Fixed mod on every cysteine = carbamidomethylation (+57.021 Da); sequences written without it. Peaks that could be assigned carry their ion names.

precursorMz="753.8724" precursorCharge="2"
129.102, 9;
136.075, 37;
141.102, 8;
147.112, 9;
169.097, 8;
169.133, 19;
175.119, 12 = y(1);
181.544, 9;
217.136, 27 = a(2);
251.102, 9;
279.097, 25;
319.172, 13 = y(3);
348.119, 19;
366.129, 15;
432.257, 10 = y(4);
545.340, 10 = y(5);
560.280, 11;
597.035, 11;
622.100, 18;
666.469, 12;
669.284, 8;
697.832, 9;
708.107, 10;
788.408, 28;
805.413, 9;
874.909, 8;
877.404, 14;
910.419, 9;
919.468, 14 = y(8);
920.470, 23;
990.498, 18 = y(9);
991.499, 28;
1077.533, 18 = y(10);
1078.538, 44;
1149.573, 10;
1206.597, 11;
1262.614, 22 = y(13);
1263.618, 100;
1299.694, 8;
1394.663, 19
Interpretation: IMGGASANEMLLSGR (confident, 99%)
Molecular formula: C61H107N19O21S2
Calculated monoisotopic mass: 1505.7330 Da
Bonds covered: 8 of 14
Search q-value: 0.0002
Protein: Chromodomain Y-like protein (CDYL, Q9Y232)
Residues: 493-507
Taxon: Homo sapiens
Measured neutral mass: 1505.730 Da
Residues whose order the peaks leave open: I1-M2, G3-A5, N8-M10, S13-G14

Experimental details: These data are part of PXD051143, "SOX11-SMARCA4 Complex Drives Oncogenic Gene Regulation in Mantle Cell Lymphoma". Material from Homo sapiens was analysed. Conditions of this sample: strain: JVM2; material: nuclear protein extract; genotype: BioID2-SOX11 fusion; treatment: doxycycline 0.1 ug/mL and biotin 50 uM; time: 24 h; extract: streptavidin pull-down of biotinylated proteins. enzyme=trypsin. The spectra come from Orbitrap Fusion Lumos, and fragmentation was by HCD.